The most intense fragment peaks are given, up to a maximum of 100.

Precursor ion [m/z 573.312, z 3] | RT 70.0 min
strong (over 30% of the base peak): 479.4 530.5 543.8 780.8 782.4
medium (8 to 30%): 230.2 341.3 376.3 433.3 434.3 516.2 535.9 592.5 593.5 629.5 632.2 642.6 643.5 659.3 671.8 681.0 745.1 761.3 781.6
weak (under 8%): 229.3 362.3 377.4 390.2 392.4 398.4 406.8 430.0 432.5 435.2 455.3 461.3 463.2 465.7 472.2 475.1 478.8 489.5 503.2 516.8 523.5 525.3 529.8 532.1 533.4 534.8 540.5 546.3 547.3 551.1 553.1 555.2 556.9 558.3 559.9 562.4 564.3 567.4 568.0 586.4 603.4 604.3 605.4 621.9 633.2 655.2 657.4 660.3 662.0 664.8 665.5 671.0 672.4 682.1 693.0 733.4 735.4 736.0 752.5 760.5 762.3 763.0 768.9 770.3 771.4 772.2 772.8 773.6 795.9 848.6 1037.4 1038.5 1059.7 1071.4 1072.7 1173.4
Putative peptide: [TMT6plex]-C[Carbamidomethyl]LEEFELLGK[TMT6plex] + a sodium ion in place of a proton (+21.982 Da) (site open)
Est. probability: 0.90
Precursor neutral mass: 1716.914 Da
Marked peaks: {"y1": 376.3, "y2": 433.3, "y3": 546.3, "y4": 659.3, "y6++": 479.4, "y7++": 543.8, "y9++": 664.8, "b1": 390.2, "b2": 503.2, "b3": 632.2, "b4": 761.3, "b6++": 530.5, "b9++": 671.8, "y1 isotope": 377.4, "y2 isotope": 434.3, "y3 isotope": 547.3, "b3 isotope": 633.2, "y4 isotope": 660.3, "b4 isotope": 762.3}

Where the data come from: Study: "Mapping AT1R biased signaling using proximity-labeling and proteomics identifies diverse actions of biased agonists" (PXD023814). The sample derives from Homo sapiens. Sample conditions: material: cells (streptavidin-enriched proximity-labeled proteins); genotype: doxycycline-inducible AT1R-APEX overexpression; extract: biotin-streptavidin enrichment; method: TMT multiplexed labeling, Orbitrap. Protein cleavage by trypsin. The peptide ions were fragmented by CID. Fragment m/z values are accurate only to about 0.5.